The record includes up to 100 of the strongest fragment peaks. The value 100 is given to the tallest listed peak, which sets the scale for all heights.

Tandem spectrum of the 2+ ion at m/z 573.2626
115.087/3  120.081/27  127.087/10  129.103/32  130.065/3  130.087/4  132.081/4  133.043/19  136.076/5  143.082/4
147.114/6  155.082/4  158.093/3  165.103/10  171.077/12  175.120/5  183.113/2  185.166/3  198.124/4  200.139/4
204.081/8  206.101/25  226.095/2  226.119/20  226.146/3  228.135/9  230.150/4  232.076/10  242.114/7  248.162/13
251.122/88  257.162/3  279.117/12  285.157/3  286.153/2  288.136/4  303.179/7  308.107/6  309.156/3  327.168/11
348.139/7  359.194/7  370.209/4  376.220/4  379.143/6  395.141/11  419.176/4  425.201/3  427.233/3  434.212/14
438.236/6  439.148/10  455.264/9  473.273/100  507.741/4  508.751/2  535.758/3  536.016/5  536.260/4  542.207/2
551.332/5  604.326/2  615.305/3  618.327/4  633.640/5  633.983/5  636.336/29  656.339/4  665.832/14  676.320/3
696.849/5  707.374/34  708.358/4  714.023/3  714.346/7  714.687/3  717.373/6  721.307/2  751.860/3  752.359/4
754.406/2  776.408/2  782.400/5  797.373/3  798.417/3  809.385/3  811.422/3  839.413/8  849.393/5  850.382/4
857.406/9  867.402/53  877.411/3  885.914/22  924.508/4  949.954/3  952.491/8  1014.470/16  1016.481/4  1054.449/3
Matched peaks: 147.114 = y1+ +K, 248.162 = y2+ +T, 376.220 = y3+ +Q, 473.273 = y4+ +P, 636.336 = y5+ +Y, 707.374 = y6+ +A, 867.402 = y7+ +C[+57.0215], 1014.470 = y8+ +F, 507.741 = y8++, 279.117 = b2+ +MF, 439.148 = b3+ +C[+57.0215], 129.103 = y1-H2O+, 130.087 = y1-NH3+, 230.150 = y2-H2O+, 359.194 = y3-NH3+, 455.264 = y4-H2O+, 228.135 = y4-H2O++, 618.327 = y5-H2O+, 849.393 = y7-H2O+, 850.382 = y7-NH3+, 425.201 = y7-H2O++, 251.122 = a2+, 198.124 = int(PQ-CO), 204.081 = int(C[+57.0215]A-CO), 226.119 = int(PQ), 232.076 = int(C[+57.0215]A), 308.107 = int(FC[+57.0215]), 309.156 = int(PQT-H2O), 327.168 = int(PQT), 379.143 = int(FC[+57.0215]A), 395.141 = int(C[+57.0215]AY), 542.207 = int(FC[+57.0215]AY), 120.081 = immonium F, 133.043 = immonium C(cam), 136.076 = immonium Y
Likeliest peptide: MFC[+57.0215]AYPQTK
How sure: 99%
Molecular formula: C51H76N12O14S2
Precursor mass error: +5.3 ppm
Intensity explained: 63%
Bond coverage: 8 of 8
Precursor neutral mass: 1144.511 Da
Stretches of unproven order: none

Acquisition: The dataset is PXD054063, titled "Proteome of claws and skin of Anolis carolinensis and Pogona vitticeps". The study's record names Anolis carolinensis and Pogona vitticeps. Tissue lysed in urea/thiourea/CHAPSO/DTT at 70 °C, homogenized, reduced, alkylated, SP3 bead cleanup, trypsin/LysC digestion, SPE; nano-LC Ultimate 3000 with Orbitrap Exploris 480 and FAIMS. Sample conditions: material: back skin. The protease used was trypsin. MS instrument: Orbitrap Exploris 480 | fragmentation: HCD.